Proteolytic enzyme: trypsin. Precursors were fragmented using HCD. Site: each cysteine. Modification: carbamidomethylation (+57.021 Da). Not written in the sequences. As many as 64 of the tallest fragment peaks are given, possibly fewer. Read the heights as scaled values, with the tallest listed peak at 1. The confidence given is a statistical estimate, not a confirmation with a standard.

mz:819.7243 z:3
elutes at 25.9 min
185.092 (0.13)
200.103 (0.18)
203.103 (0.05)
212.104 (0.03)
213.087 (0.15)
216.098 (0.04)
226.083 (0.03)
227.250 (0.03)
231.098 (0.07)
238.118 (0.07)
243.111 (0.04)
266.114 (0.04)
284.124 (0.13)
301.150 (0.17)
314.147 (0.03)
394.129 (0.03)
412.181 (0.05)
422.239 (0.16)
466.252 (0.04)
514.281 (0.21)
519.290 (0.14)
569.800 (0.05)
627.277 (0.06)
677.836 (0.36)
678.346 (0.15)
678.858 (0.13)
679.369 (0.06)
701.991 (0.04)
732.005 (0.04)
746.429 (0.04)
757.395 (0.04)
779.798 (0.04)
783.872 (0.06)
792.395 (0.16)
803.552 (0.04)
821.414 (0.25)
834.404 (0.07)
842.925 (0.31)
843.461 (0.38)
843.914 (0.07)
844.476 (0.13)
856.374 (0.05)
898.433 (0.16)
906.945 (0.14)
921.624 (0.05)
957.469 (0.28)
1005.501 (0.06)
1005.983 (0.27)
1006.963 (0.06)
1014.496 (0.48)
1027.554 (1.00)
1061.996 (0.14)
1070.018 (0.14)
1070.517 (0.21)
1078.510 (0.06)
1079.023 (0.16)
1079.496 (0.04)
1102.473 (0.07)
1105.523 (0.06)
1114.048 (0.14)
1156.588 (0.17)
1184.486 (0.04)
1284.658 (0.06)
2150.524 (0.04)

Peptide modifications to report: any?
No reportable modification.

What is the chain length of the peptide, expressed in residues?
Number of residues: 22.

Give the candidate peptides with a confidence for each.
ETAQNTQTGNQQEPSPNLSREK (secure, 99%)

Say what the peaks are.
{"internal PS": 185.092, "internal AQ": 200.103, "a2+": 203.103, "internal PN": 212.104, "b2-H2O+": 213.087, "internal NT": 216.098, "b2+": 231.098, "internal QN": 243.111, "b3-H2O+": 284.124, "internal TAQ": 301.150, "internal AQN": 314.147, "b4-H2O+": 412.181, "y7++": 422.239, "y9++": 514.281, "y4+": 519.290, "y10-H2O++": 569.800, "b6-H2O+": 627.277, "y6+": 746.429, "y14-NH3++": 783.872, "y14++": 792.395, "y15-NH3++": 834.404, "y15++": 842.925, "y7+": 843.461, "b8-H2O+": 856.374, "y16-NH3++": 898.433, "y16++": 906.945, "y17++": 957.469, "y18-H2O++": 1005.501, "y18-NH3++": 1005.983, "y18++": 1014.496, "y9+": 1027.554, "y19-NH3++": 1070.018, "y19-NH3++ iso1": 1070.517, "y19++": 1078.510, "y20-NH3++": 1105.523, "y20++": 1114.048, "y10+": 1156.588, "y11+": 1284.658}